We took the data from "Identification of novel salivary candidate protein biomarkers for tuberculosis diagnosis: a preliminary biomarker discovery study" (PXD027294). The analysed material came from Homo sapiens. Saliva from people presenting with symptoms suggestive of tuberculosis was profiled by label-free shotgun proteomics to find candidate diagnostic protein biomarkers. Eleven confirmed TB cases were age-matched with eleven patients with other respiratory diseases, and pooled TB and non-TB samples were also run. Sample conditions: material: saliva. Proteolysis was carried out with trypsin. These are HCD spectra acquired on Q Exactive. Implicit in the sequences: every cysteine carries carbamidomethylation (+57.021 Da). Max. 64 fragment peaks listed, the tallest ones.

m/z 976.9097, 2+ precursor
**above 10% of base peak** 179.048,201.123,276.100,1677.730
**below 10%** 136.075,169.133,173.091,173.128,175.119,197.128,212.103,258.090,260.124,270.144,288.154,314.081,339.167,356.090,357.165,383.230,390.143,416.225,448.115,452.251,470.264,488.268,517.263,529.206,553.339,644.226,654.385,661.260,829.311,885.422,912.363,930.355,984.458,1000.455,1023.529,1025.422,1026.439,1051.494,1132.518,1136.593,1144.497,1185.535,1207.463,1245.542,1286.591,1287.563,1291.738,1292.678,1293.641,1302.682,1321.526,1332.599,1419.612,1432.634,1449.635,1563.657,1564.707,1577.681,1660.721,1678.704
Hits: {"DLKPVCGDDGQTYNNPC": "99%"}
Modifications: only the fixed ones | Precursor mass error: +0.4 ppm | Explained intensity: 49% | Bonds covered: 9 of 16 | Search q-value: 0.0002 | Protein match: Serine protease inhibitor Kazal-type 5 (SPINK5, Q9NQ38) | Residues: 1009-1025 | Taxon: Homo sapiens | Cleavage: one end was not made by the enzyme | Order not fixed by the main ion series: D1-V5, C6-D8, G10-Q11
Fragment matches: {"179.048": "y1", "276.100": "y2", "390.143": "y3", "553.339": "b5", "885.422": "b8", "1000.455": "b9", "1185.535": "b11", "1286.591": "b12", "1449.635": "b13", "1563.657": "b14", "1677.730": "b15", "1432.634": "b13-NH3", "1660.721": "b15-NH3", "201.123": "a2", "169.133": "internal PV-CO", "197.128": "internal PV", "212.103": "internal NP", "448.115": "internal CGDD", "136.075": "immonium Y"}